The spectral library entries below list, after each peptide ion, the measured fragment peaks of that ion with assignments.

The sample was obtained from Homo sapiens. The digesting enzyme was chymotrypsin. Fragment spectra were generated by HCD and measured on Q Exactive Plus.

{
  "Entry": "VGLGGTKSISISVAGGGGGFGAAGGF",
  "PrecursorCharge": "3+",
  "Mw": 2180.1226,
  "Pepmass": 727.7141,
  "mz_array": [101.071, 102.055, 110.071, 115.051, 120.081, 129.066, 129.102, 132.102, 133.043, 136.075, 143.117, 147.076, 155.081, 159.113, 165.054, 166.086, 166.099, 171.112, 173.128, 177.102, 182.081, 183.113, 186.087, 187.108, 187.144, 191.107, 200.140, 201.123, 205.097, 210.025, 215.139, 223.107, 235.107, 241.735, 253.117, 257.125, 258.143, 262.117, 270.143, 280.129, 286.112, 314.147, 333.157, 351.165, 375.169, 404.193, 405.190, 415.168, 441.755, 443.282, 461.212, 462.207, 472.189, 476.217, 479.222, 485.270, 486.213, 504.215, 528.313, 533.239, 537.320, 541.809, 543.228, 550.818, 558.249, 582.337, 582.851, 591.348, 609.313, 614.266, 614.843, 632.274, 662.860, 671.282, 685.301, 700.390, 718.389, 742.327, 756.368, 795.471, 812.901, 813.469, 837.957, 848.425, 850.418, 871.430, 882.488, 882.946, 900.511, 911.392, 941.470, 942.998, 984.486, 1013.586, 1082.614, 1100.624, 1101.611, 1153.635, 1199.686, 1271.724],
  "intensity_array": [0.05, 0.05, 0.08, 0.05, 0.94, 0.05, 0.32, 0.06, 0.05, 0.17, 0.08, 0.04, 0.05, 0.05, 0.09, 1.00, 0.06, 0.05, 0.10, 0.13, 0.20, 0.05, 0.07, 0.09, 0.11, 0.04, 0.04, 0.10, 0.04, 0.06, 0.08, 0.50, 0.06, 0.04, 0.08, 0.05, 0.06, 0.05, 0.07, 0.20, 0.05, 0.04, 0.05, 0.11, 0.05, 0.05, 0.05, 0.05, 0.04, 0.04, 0.06, 0.04, 0.07, 0.04, 0.07, 0.05, 0.07, 0.05, 0.04, 0.05, 0.04, 0.17, 0.12, 0.07, 0.04, 0.05, 0.04, 0.07, 0.08, 0.21, 0.04, 0.09, 0.05, 0.07, 0.07, 0.05, 0.04, 0.04, 0.05, 0.05, 0.05, 0.07, 0.05, 0.05, 0.05, 0.05, 0.11, 0.06, 0.15, 0.09, 0.08, 0.04, 0.05, 0.10, 0.17, 0.10, 0.07, 0.04, 0.06, 0.04],
  "label": ["internal-AG-CO", "", "", "internal-GG", "F immonium", "internal-AG", "a_2", "", "", "", "internal-GL-CO", "", "", "internal-SV-CO", "", "y_1", "", "internal-GL", "internal-SI-CO", "", "", "internal-SI-H2O", "internal-AGG", "internal-SV", "", "", "", "internal-SI", "y_2-H2O", "", "", "y_2", "", "", "", "internal-GAAG", "internal-SVA", "y_3-H2O", "", "y_3", "", "", "", "y_4", "", "", "", "", "b_10-H2O 2+", "", "", "", "", "", "y_6", "b_6", "", "", "", "", "", "b_12-H2O 2+", "", "b_12 2+", "", "", "", "b_13-H2O 2+", "", "", "", "", "", "", "", "b_8", "", "", "", "b_9-H2O", "", "b_9", "", "", "", "", "b_10-H2O", "", "b_10", "y_12", "", "b_23-NH3 2+", "", "b_11", "b_12-H2O", "b_12", "", "", "b_13", ""]
}
Estimated confidence: 99%

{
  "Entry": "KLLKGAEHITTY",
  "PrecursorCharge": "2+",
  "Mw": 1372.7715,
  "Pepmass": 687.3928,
  "mz_array": [101.107, 102.055, 110.071, 115.086, 120.080, 129.102, 136.076, 148.710, 162.366, 164.249, 175.108, 182.081, 187.144, 197.165, 203.102, 210.025, 215.138, 225.042, 226.155, 230.113, 239.094, 240.095, 240.134, 242.186, 251.150, 279.133, 283.129, 325.703, 337.259, 355.072, 355.270, 356.071, 357.069, 359.029, 360.028, 361.025, 366.171, 425.266, 430.090, 431.087, 432.086, 439.265, 470.685, 481.809, 483.364, 489.789, 495.806, 508.289, 532.330, 537.325, 537.818, 546.334, 558.307, 565.834, 570.816, 578.849, 579.326, 579.818, 587.849, 590.124, 596.853, 597.356, 606.354, 633.351, 636.342, 643.328, 649.676, 654.347, 654.855, 657.319, 669.878, 678.377, 678.873, 682.612, 682.883, 683.874, 719.356, 749.427, 877.518, 891.413, 990.609, 1015.561, 1020.523, 1132.587, 1157.627, 1158.620, 1208.395],
  "intensity_array": [0.08, 0.05, 0.19, 0.06, 0.06, 1.00, 0.06, 0.05, 0.06, 0.05, 0.10, 0.11, 0.16, 0.12, 0.24, 0.15, 0.06, 0.11, 0.06, 0.07, 0.11, 0.13, 0.07, 0.13, 0.05, 0.06, 0.13, 0.07, 0.07, 0.07, 0.13, 0.19, 0.16, 0.29, 0.30, 0.30, 0.05, 0.12, 0.15, 0.16, 0.20, 0.44, 0.05, 0.38, 0.07, 0.07, 0.33, 0.11, 0.06, 0.18, 0.07, 0.24, 0.06, 0.07, 0.08, 0.08, 0.11, 0.50, 0.06, 0.08, 0.12, 0.12, 0.06, 0.08, 0.15, 0.06, 0.06, 0.08, 0.08, 0.06, 0.16, 0.11, 0.19, 0.11, 0.07, 0.08, 0.07, 0.07, 0.26, 0.12, 0.30, 0.13, 0.07, 0.11, 0.07, 0.14, 0.07],
  "label": ["a_1", "E immonium", "H immonium", "", "", "", "Y immonium", "", "", "", "", "y_1", "", "", "", "", "", "", "", "", "", "", "", "b_2", "", "", "y_2", "", "b_3-H2O", "", "b_3", "", "", "", "", "", "y_3-H2O", "", "", "", "", "b_8 2+", "", "", "b_4", "", "b_9 2+", "", "", "b_10-H2O 2+", "b_10-NH3 2+", "b_10 2+", "", "", "", "", "", "", "b_11-H2O 2+", "", "b_11 2+", "b_11 2+ M+1", "", "", "", "", "", "", "", "", "", "precursor-H2O 2+", "precursor-NH3 2+", "", "", "", "", "", "b_8", "y_8", "b_9", "", "", "y_10", "", "", ""]
}
Estimated confidence: 99%

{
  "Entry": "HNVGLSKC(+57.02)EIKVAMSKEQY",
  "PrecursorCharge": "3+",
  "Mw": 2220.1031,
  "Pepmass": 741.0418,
  "mz_array": [102.055, 110.071, 115.087, 129.102, 136.076, 138.066, 167.055, 169.097, 182.081, 186.123, 207.087, 210.025, 214.118, 216.134, 225.042, 226.118, 226.154, 235.082, 239.095, 240.133, 252.109, 258.108, 266.149, 271.139, 281.050, 292.128, 293.111, 299.061, 310.139, 333.166, 344.974, 351.176, 355.069, 359.028, 415.036, 429.086, 497.304, 499.247, 513.243, 521.282, 547.250, 555.791, 567.277, 569.785, 579.308, 608.313, 631.997, 633.832, 637.991, 638.333, 646.319, 654.310, 669.347, 674.364, 674.676, 675.014, 675.329, 680.685, 683.368, 686.684, 695.351, 718.887, 719.387, 726.029, 729.360, 735.032, 735.367, 736.404, 756.404, 760.386, 774.385, 784.409, 785.341, 819.406, 827.923, 836.428, 845.432, 851.423, 856.386, 887.456, 888.458, 891.959, 892.469, 893.951, 916.482, 935.974, 947.491, 948.471, 952.477, 955.453, 956.480, 985.504, 1015.536, 1025.484, 1042.529, 1048.506, 1083.548, 1085.521, 1138.568, 1139.550],
  "intensity_array": [0.07, 1.00, 0.05, 0.49, 0.10, 0.07, 0.11, 0.04, 0.13, 0.07, 0.12, 0.06, 0.05, 0.13, 0.04, 0.05, 0.04, 0.09, 0.07, 0.07, 0.62, 0.06, 0.05, 0.04, 0.05, 0.18, 0.16, 0.50, 0.10, 0.19, 0.05, 0.19, 0.07, 0.26, 0.10, 0.05, 0.05, 0.04, 0.11, 0.14, 0.05, 0.09, 0.08, 0.08, 0.04, 0.07, 0.06, 0.16, 0.05, 0.09, 0.04, 0.12, 0.05, 0.08, 0.04, 0.08, 0.13, 0.14, 0.12, 0.08, 0.04, 0.10, 0.12, 0.05, 0.04, 0.07, 0.17, 0.07, 0.04, 0.04, 0.09, 0.08, 0.11, 0.05, 0.08, 0.04, 0.06, 0.04, 0.21, 0.05, 0.06, 0.05, 0.06, 0.04, 0.04, 0.15, 0.08, 0.05, 0.04, 0.16, 0.13, 0.18, 0.04, 0.08, 0.18, 0.06, 0.13, 0.04, 0.10, 0.05],
  "label": ["E immonium", "H immonium", "", "", "Y immonium", "", "", "", "y_1", "internal-NV-CO", "", "", "internal-NV", "internal-SK", "", "", "", "b_2-NH3", "", "", "b_2", "internal-EQ", "", "internal-NVG", "", "y_2-H2O", "y_2-NH3", "", "y_2", "b_3-H2O", "", "b_3", "", "", "", "", "", "", "b_9 2+", "b_5", "", "", "y_4", "b_10 2+", "", "b_6", "", "b_11 2+", "", "", "", "y_5", "", "b_12-H2O 2+", "", "", "", "", "b_12 2+", "", "y_18 3+", "b_13 2+", "b_7-NH3", "", "", "precursor-H2O 3+", "precursor-NH3 3+", "b_7", "", "", "", "b_14 2+", "y_6", "b_15-NH3 2+", "b_15 2+", "", "", "", "y_7", "", "", "b_16 2+", "", "", "", "y_16 2+", "b_17-H2O 2+", "", "", "y_8", "b_17 2+", "y_17 2+", "", "b_9", "y_18 2+", "", "y_9", "", "b_10", ""]
}
Estimated confidence: 99%

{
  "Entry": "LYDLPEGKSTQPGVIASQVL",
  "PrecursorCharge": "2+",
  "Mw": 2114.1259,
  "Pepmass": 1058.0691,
  "mz_array": [101.071, 105.066, 129.066, 129.102, 132.102, 136.075, 155.081, 183.112, 185.128, 200.139, 201.123, 216.097, 226.154, 227.103, 228.134, 231.170, 249.159, 254.149, 269.124, 277.154, 279.097, 284.124, 287.134, 298.138, 315.165, 339.238, 341.217, 342.200, 358.208, 359.229, 367.234, 382.208, 386.203, 392.181, 400.218, 410.279, 412.218, 438.271, 446.263, 471.291, 477.270, 481.278, 482.261, 499.289, 502.262, 505.265, 517.297, 525.303, 542.331, 600.301, 630.382, 635.350, 653.361, 690.861, 693.847, 710.344, 711.332, 728.356, 729.887, 731.365, 734.385, 734.875, 740.395, 743.381, 752.428, 755.407, 799.922, 805.942, 806.438, 835.445, 835.945, 841.440, 865.516, 868.490, 882.424, 883.525, 916.475, 953.506, 956.465, 981.498, 992.518, 993.541, 1003.508, 1086.541, 1094.582, 1104.555, 1121.582, 1165.619, 1214.604, 1232.615, 1252.653, 1362.704, 1380.711, 1479.775, 1485.755, 1598.847, 1599.843, 1610.877, 1669.890, 1670.886],
  "intensity_array": [0.15, 0.02, 0.03, 0.03, 0.07, 0.07, 0.06, 0.02, 0.07, 0.04, 0.03, 0.30, 0.05, 0.05, 0.05, 0.07, 0.17, 0.18, 0.07, 0.14, 0.03, 0.03, 0.17, 0.02, 0.16, 0.06, 0.08, 0.05, 0.04, 0.05, 0.13, 0.05, 0.20, 1.00, 0.06, 0.04, 0.17, 0.14, 0.03, 0.03, 0.16, 0.03, 0.03, 0.11, 0.02, 0.16, 0.03, 0.06, 0.04, 0.03, 0.05, 0.07, 0.14, 0.03, 0.05, 0.05, 0.04, 0.30, 0.05, 0.04, 0.04, 0.05, 0.03, 0.15, 0.14, 0.03, 0.07, 0.02, 0.03, 0.03, 0.05, 0.07, 0.02, 0.02, 0.04, 0.27, 0.04, 0.03, 0.03, 0.17, 0.03, 0.03, 0.03, 0.03, 0.14, 0.04, 0.03, 0.10, 0.07, 0.37, 0.03, 0.04, 0.06, 0.05, 0.13, 0.06, 0.07, 0.09, 0.04, 0.05],
  "label": ["Q immonium", "", "", "", "y_1", "Y immonium", "internal-PG", "", "internal-IA", "internal-QV-CO", "", "internal-SQ", "", "internal-PE", "internal-QV", "y_2", "a_2", "internal-PGV", "internal-ASQ-H2O", "b_2", "internal-YD", "internal-PEG", "internal-ASQ", "", "internal-EGK", "", "y_3-H2O", "y_3-NH3", "", "y_3", "internal-PGVI", "internal-QPGV", "internal-ASQV", "b_3", "internal-IASQ", "", "internal-PEGK", "internal-PGVIA", "y_4", "", "a_4", "", "", "y_5-H2O", "", "b_4", "y_5", "internal-PGVIAS", "", "internal-PEGKST", "y_6", "", "", "", "b_13 2+", "", "", "", "", "b_6", "", "b_14-NH3 2+", "", "b_14 2+", "", "", "b_15 2+", "y_16 2+", "y_16 2+ M+1", "b_16 2+", "b_16 2+ M+1", "", "y_9-H2O", "", "", "y_9", "b_8", "", "", "", "b_19 2+", "", "b_9", "b_10-H2O", "", "b_10", "", "", "b_11-H2O", "b_11", "", "", "", "", "b_14", "b_15", "b_15 M+1", "y_16", "b_16", "b_16 M+1"]
}
Estimated confidence: 99%

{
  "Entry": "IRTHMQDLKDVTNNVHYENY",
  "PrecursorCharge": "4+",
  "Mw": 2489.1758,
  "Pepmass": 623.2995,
  "mz_array": [104.053, 110.071, 119.049, 120.081, 129.102, 136.075, 147.044, 156.077, 165.054, 182.081, 187.107, 210.025, 235.119, 237.087, 240.655, 251.102, 253.130, 253.166, 254.652, 262.070, 270.192, 279.097, 293.111, 296.124, 301.129, 384.202, 407.157, 408.138, 437.239, 441.715, 446.572, 470.922, 474.249, 484.262, 498.258, 508.298, 544.212, 545.197, 549.521, 549.771, 550.605, 556.285, 562.303, 573.777, 574.026, 574.282, 578.278, 578.529, 607.542, 610.812, 611.314, 619.819, 625.660, 629.313, 634.991, 639.338, 655.368, 657.331, 658.301, 669.352, 670.347, 680.010, 689.346, 710.869, 714.841, 719.878, 723.031, 726.685, 732.357, 752.384, 755.367, 757.323, 758.312, 759.023, 761.045, 761.375, 764.700, 765.029, 767.399, 770.375, 770.703, 776.898, 825.407, 833.916, 853.444, 861.444, 869.459, 872.346, 874.453, 874.939, 882.424, 883.446, 943.470, 951.982, 972.406, 973.396, 995.508, 1072.468, 1186.508, 1187.497],
  "intensity_array": [0.03, 0.29, 0.08, 0.02, 0.14, 1.00, 0.01, 0.01, 0.12, 0.18, 0.02, 0.02, 0.02, 0.01, 0.03, 0.04, 0.09, 0.02, 0.02, 0.02, 0.02, 0.05, 0.02, 0.03, 0.03, 0.04, 0.02, 0.03, 0.03, 0.15, 0.02, 0.02, 0.02, 0.02, 0.04, 0.09, 0.03, 0.07, 0.03, 0.04, 0.03, 0.02, 0.05, 0.02, 0.03, 0.03, 0.10, 0.12, 0.01, 0.04, 0.04, 0.10, 0.03, 0.02, 0.13, 0.04, 0.01, 0.01, 0.02, 0.06, 0.02, 0.01, 0.06, 0.02, 0.04, 0.02, 0.02, 0.03, 0.10, 0.02, 0.02, 0.02, 0.02, 0.01, 0.02, 0.03, 0.04, 0.07, 0.02, 0.08, 0.28, 0.02, 0.03, 0.08, 0.03, 0.02, 0.03, 0.03, 0.01, 0.06, 0.15, 0.19, 0.01, 0.03, 0.02, 0.03, 0.07, 0.03, 0.02, 0.04],
  "label": ["M immonium", "H immonium", "", "", "", "Y immonium", "", "", "", "y_1", "", "", "", "", "", "", "", "b_2-NH3", "b_4 2+", "", "b_2", "y_2-NH3", "internal-YE", "y_2", "internal-HY", "b_6 2+", "y_3-H2O", "y_3-NH3", "", "b_7 2+", "b_11 3+", "", "", "", "b_8 2+", "b_4", "internal-HYEN", "", "", "", "", "b_14 3+", "b_9 2+", "", "", "", "", "", "", "b_10-H2O 2+", "b_10-H2O 2+ M+1", "b_10 2+", "", "", "b_16 3+", "b_5", "", "", "", "b_11 2+", "", "", "b_17 3+", "b_12-H2O 2+", "", "b_12 2+", "", "", "b_18 3+", "", "", "", "", "", "", "", "", "", "b_6", "b_19 3+", "", "b_13 2+", "b_14-NH3 2+", "b_14 2+", "", "", "", "", "b_15-H2O 2+", "b_15-NH3 2+", "b_7", "b_15 2+", "b_16-NH3 2+", "b_16 2+", "", "", "b_8", "", "", ""]
}
Estimated confidence: 99%